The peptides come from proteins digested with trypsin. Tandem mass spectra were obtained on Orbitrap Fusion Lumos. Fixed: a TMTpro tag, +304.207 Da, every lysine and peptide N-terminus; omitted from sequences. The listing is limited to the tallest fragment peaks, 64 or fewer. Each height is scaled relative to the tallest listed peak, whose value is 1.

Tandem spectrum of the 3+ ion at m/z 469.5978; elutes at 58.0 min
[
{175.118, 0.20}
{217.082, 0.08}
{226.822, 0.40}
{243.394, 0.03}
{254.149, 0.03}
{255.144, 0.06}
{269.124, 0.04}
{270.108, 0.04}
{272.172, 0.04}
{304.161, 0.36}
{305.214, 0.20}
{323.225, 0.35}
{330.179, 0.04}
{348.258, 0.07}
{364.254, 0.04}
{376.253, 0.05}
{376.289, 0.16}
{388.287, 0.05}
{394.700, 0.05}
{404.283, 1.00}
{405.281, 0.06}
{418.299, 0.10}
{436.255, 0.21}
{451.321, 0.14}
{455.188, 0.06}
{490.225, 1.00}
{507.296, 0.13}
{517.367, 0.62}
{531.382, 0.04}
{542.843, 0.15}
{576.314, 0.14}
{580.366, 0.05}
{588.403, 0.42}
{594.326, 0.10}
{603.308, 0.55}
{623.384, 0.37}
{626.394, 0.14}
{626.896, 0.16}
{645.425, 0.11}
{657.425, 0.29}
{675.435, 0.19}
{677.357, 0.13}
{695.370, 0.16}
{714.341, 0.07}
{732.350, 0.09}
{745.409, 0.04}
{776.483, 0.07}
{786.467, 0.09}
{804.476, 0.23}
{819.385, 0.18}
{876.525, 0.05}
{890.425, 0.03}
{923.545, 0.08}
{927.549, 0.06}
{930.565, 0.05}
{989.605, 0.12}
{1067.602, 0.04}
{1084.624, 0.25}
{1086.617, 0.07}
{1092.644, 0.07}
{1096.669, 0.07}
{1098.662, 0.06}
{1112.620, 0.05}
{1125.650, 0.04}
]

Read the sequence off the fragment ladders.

The 3+ precursor at m/z 469.5978 corresponds to a neutral mass of 1405.772 Da.

The y series is read from the C-terminus and starts from water plus a proton (19.018):
y1 175.118: +156.100 = R
y2 304.161: +129.043 = E
y? 490.225: +186.064 = a gap consistent with W, or A + D, or E + G
y? 603.308: +113.083 = L/I
y? 732.350: +129.042 = E
y? 819.385: +87.035 = S
y? 890.425: +71.040 = A
From the end of the y ladder to the whole peptide (MH+): 516.35 = a gap consistent with L/I + V, after taking off the terminal +304.21

Stepping through the b ions from the N-terminus, beginning from a proton (1.007):
b1 404.283: +403.276 = V with the terminal +304.21
b2 517.367: +113.084 = L/I
b3 588.403: +71.036 = A
b4 675.435: +87.032 = S
b5 804.476: +129.041 = E

So far the sequence reads VLASEL[186.064]ER, with masses in place of the unread parts. Any L could be I.

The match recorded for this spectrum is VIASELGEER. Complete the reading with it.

186.064 = GE (calculated 186.064)
Its calculated mass is 1405.774 Da, and the precursor gives 1405.772.

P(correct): 99%
Fragment ions: 175.12 is y1, 304.16 is y2, 490.23 is y4, 603.31 is y5, 732.35 is y6, 819.39 is y7, 890.43 is y8, 404.28 is b1, 517.37 is b2, 588.40 is b3, 675.44 is b4, 804.48 is b5, 714.34 is y6-H2O, 657.43 is b4-H2O, 786.47 is b5-H2O, 376.29 is a1, 776.48 is a5, 217.08 is int. SE, 305.21 is intact tag